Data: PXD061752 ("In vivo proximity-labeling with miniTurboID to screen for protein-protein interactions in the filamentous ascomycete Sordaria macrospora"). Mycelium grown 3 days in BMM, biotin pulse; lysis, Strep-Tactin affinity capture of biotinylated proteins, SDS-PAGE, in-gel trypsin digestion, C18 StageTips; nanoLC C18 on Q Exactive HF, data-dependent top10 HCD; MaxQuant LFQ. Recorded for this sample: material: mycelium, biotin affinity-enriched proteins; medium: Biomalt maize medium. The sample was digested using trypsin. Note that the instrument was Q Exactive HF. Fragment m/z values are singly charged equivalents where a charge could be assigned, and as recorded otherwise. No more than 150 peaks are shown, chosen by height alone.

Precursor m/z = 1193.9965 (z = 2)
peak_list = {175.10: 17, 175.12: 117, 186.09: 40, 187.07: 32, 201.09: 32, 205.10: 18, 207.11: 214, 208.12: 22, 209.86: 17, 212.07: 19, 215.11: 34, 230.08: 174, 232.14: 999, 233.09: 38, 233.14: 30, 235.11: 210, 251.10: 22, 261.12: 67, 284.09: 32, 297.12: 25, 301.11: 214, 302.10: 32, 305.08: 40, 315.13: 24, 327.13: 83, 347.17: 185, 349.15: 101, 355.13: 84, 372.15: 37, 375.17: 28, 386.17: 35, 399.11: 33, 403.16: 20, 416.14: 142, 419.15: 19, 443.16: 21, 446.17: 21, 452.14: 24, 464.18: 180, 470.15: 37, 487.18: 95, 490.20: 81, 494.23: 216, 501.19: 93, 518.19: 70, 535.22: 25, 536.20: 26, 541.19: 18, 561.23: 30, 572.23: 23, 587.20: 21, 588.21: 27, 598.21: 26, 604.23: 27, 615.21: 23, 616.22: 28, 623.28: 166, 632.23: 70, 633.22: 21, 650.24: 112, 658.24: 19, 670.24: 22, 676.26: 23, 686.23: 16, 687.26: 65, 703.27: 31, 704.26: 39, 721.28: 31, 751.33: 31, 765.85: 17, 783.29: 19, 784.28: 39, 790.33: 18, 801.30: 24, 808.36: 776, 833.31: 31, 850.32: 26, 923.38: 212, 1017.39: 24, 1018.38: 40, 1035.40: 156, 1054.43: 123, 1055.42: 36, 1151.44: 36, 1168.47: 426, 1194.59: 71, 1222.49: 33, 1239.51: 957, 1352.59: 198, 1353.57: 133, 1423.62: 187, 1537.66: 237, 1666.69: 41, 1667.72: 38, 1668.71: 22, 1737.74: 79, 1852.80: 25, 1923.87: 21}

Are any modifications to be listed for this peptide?
No reportable modification.

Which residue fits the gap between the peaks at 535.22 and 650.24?
The gap amounts to 115.02; the matching residue is aspartate (D) at residue mass 115.03.

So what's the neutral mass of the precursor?
Neutral mass = 2 × (m/z − 1.00728) = 2385.978 Da.

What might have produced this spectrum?
1) YANDADAENAIANMDGQEFDGR, 99%

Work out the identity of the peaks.
175.12  y1
186.09  AN internal
187.07  DA internal
201.09  AE internal
207.11  a2
208.12  a2 iso1
215.11  y2-NH3
230.08  ND internal
232.14  y2
233.14  y2 iso1
235.11  b2
297.12  AEN-H2O internal
301.11  AND internal
302.10  DAD internal
315.13  AEN internal
347.17  y3
349.15  b3
372.15  ANDA internal
386.17  AENA internal
416.14  NDAD internal
446.17  b4-H2O
464.18  b4
494.23  y4
518.19  b5-NH3
535.22  b5
623.28  y5
632.23  b6-H2O
633.22  b6-NH3
650.24  b6
703.27  b7-H2O
704.26  b7-NH3
721.28  b7
751.33  y6
808.36  y7
850.32  b8
923.38  y8
1017.39  b10-H2O
1018.38  b10-NH3
1035.40  b10
1054.43  y9
1151.44  y10-NH3
1168.47  y10
1222.49  y11-NH3
1239.51  y11
1352.59  y12
1423.62  y13
1537.66  y14
1737.74  y16
1852.80  y17

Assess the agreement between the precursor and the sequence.
The calculated value is m/z 1193.9957, and the resulting error is +0.7 ppm.

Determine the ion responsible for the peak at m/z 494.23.
m/z 494.23 is identified as y4, representing the last 4 residues (FDGR), charge 1+.

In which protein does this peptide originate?
RRM domain-containing protein (SMACR_04282, A0A8S9A220), residues 50 to 71.

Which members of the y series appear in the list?
y1, y2, y3, y4, y5, y6, y7, y8, y9, y10, y11, y12, y13, y14, y16 and y17.